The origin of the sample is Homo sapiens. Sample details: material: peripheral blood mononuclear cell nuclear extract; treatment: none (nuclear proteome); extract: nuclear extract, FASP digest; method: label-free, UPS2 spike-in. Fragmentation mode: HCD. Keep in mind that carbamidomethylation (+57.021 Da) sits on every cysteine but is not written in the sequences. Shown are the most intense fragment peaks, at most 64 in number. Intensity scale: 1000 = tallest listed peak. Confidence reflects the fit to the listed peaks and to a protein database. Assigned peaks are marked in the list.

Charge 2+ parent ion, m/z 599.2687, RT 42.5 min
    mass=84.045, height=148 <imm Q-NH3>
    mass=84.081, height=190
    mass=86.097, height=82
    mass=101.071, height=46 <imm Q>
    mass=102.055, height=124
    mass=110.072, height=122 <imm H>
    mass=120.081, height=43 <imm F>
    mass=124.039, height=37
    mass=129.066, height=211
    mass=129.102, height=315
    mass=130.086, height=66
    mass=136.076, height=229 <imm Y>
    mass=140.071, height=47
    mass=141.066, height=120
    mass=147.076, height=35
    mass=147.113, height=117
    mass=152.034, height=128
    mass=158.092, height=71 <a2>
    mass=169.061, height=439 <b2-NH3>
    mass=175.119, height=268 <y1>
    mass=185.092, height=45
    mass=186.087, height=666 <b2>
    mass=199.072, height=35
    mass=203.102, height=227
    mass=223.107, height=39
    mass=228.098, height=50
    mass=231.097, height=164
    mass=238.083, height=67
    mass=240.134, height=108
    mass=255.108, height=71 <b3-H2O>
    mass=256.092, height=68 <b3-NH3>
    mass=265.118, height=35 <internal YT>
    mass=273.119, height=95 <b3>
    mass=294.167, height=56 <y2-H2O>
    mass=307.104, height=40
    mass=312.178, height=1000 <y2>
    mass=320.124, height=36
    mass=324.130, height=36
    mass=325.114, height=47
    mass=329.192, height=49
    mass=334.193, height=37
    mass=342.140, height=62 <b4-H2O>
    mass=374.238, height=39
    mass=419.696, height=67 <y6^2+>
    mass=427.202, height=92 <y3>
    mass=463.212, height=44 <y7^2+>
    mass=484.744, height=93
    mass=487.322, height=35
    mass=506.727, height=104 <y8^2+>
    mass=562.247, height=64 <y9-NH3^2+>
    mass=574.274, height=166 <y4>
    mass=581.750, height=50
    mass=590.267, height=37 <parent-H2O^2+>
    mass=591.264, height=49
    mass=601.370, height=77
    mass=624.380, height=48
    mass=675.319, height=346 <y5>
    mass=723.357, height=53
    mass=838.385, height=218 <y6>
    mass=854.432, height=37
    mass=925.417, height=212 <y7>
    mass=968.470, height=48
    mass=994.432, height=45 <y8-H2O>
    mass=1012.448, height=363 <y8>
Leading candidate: GQSSYTFDHR [very strong, 99%]
Molecular formula: C51H72N16O18
Calculated monoisotopic mass: 1196.5210 Da
Precursor mass error: +1.5 ppm
Share of listed intensity explained: 63%
Neutral mass: 1196.523 Da